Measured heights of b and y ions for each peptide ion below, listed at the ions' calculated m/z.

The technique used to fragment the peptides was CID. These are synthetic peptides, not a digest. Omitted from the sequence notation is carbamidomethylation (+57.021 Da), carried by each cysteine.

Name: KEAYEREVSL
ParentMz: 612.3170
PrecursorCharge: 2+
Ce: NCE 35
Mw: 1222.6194
mass: [219.134, 258.145, 311.148, 329.182, 389.198, 447.245, 453.719, 492.245, 503.254, 546.770, 548.269, 603.346, 621.288, 732.389, 777.389, 895.452, 906.432, 966.489, 1005.500, 1092.532, 1095.532]
intensity: [90, 70, 40, 40, 10, 20, 120, 40, 760, 550, 50, 980, 30, 230, 50, 330, 80, 970, 220, 10, 1000]
ann: ["y2", "b2", "b5++", "b3", "b6++", "y4", "b7++", "b4", "b8++", "b9++", "y9++", "y5", "b5", "y6", "b6", "y7", "b7", "y8", "b8", "b9", "y9"]

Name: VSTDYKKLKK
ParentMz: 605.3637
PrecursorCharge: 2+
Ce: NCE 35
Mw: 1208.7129
mass: [187.108, 275.208, 388.292, 403.182, 404.276, 461.790, 512.313, 516.387, 532.311, 555.830, 566.246, 644.482, 694.341, 807.545, 822.436, 922.572, 935.520, 1023.620, 1063.615, 1110.652]
intensity: [30, 70, 90, 110, 100, 20, 250, 110, 1000, 370, 80, 60, 70, 240, 120, 90, 210, 70, 250, 20]
ann: ["b2", "y2", "y3", "b4", "y6++", "y7++", "y8++", "y4", "b9++", "y9++", "b5", "y5", "b6", "y6", "b7", "y7", "b8", "y8", "b9", "y9"]

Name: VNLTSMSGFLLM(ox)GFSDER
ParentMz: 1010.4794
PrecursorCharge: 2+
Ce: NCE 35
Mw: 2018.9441
mass: [304.162, 327.203, 419.188, 428.250, 506.221, 515.282, 542.261, 615.795, 644.306, 646.323, 653.289, 687.822, 710.310, 733.355, 753.342, 790.376, 796.858, 847.382, 857.346, 903.924, 937.445, 960.945, 970.430, 1050.529, 1083.514, 1163.613, 1230.582, 1287.604, 1310.648, 1367.670, 1374.636, 1505.676, 1514.738, 1592.708, 1601.770, 1693.756, 1716.797, 1845.840]
intensity: [90, 20, 80, 60, 290, 20, 20, 10, 20, 90, 140, 30, 910, 70, 30, 60, 30, 120, 850, 230, 190, 40, 1000, 210, 790, 230, 320, 700, 370, 80, 790, 210, 250, 320, 60, 80, 100, 80]
ann: ["y2", "b3", "y3", "b4", "y4", "b5", "y9++", "y10++", "y11++", "b6", "y5", "y12++", "y6", "b7", "y13++", "b8", "y14++", "y15++", "y7", "y16++", "b9", "y17++", "y8", "b10", "y9", "b11", "y10", "y11", "b12", "b13", "y12", "y13", "b14", "y14", "b15", "y15", "b16", "b17"]

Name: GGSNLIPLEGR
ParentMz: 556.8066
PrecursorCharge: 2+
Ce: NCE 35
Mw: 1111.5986
mass: [232.140, 361.183, 429.209, 542.293, 571.320, 684.404, 752.430, 797.488, 881.473]
intensity: [30, 10, 140, 550, 1000, 290, 10, 30, 30]
ann: ["y2", "y3", "b5", "b6", "y5", "y6", "b8", "y7", "b9"]

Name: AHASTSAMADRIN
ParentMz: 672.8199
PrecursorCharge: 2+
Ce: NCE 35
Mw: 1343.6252
mass: [209.103, 280.140, 367.172, 402.246, 468.220, 517.273, 533.253, 550.251, 555.252, 588.310, 606.793, 626.289, 637.301, 719.350, 757.330, 790.388, 828.367, 877.420, 943.394, 978.467, 1065.499, 1099.495, 1136.536, 1212.579]
intensity: [190, 170, 60, 90, 60, 120, 20, 260, 70, 180, 1000, 140, 240, 210, 120, 190, 100, 310, 100, 170, 350, 40, 730, 30]
ann: ["b2", "b3", "b4", "y3", "b5", "y4", "y10++", "b11++", "b6", "y5", "b12++", "b7", "y12++", "y6", "b8", "y7", "b9", "y8", "b10", "y9", "y10", "b11", "y11", "b12"]

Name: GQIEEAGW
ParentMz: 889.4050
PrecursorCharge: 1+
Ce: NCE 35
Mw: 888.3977
mass: [262.119, 299.171, 333.156, 428.214, 462.198, 557.257, 591.241, 628.294, 685.315, 704.325]
intensity: [20, 20, 30, 70, 100, 280, 140, 1000, 980, 210]
ann: ["y2", "b3", "y3", "b4", "y4", "b5", "y5", "b6", "b7", "y6"]

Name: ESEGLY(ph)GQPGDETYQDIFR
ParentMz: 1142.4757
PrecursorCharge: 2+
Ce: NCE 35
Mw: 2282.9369
mass: [435.271, 516.230, 550.298, 678.357, 759.260, 816.281, 841.420, 884.864, 942.468, 944.340, 969.917, 1034.438, 1041.392, 1071.510, 1077.954, 1098.414, 1186.537, 1213.441, 1243.559, 1340.612, 1342.484, 1443.531, 1468.670, 1525.692, 1606.594, 1734.653, 1768.721, 1849.680, 1962.764]
intensity: [20, 10, 40, 50, 20, 10, 60, 20, 80, 170, 50, 30, 20, 80, 10, 30, 30, 30, 20, 1000, 50, 10, 20, 150, 10, 20, 40, 30, 10]
ann: ["y3", "b5", "y4", "y5", "b6", "b7", "y6", "y14++", "y7", "b8", "y16++", "y17++", "b9", "y8", "y18++", "b10", "y9", "b11", "y10", "y11", "b12", "b13", "y12", "y13", "b14", "b15", "y14", "b16", "b17"]

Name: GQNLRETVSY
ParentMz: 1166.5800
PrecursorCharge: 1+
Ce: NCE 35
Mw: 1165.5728
mass: [368.182, 413.214, 469.229, 569.315, 598.272, 698.358, 754.373, 799.406, 867.457, 898.474, 981.500, 985.506, 1109.559]
intensity: [40, 130, 20, 770, 20, 460, 460, 270, 520, 480, 270, 1000, 50]
ann: ["y3", "b4", "y4", "b5", "y5", "b6", "y6", "b7", "y7", "b8", "y8", "b9", "y9"]

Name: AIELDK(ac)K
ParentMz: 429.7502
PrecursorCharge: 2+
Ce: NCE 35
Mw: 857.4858
mass: [185.128, 314.171, 317.218, 337.690, 394.232, 542.282, 545.329, 674.372, 712.388]
intensity: [310, 130, 110, 50, 30, 60, 270, 1000, 20]
ann: ["b2", "b3", "y2", "y5++", "y6++", "b5", "y4", "y5", "b6"]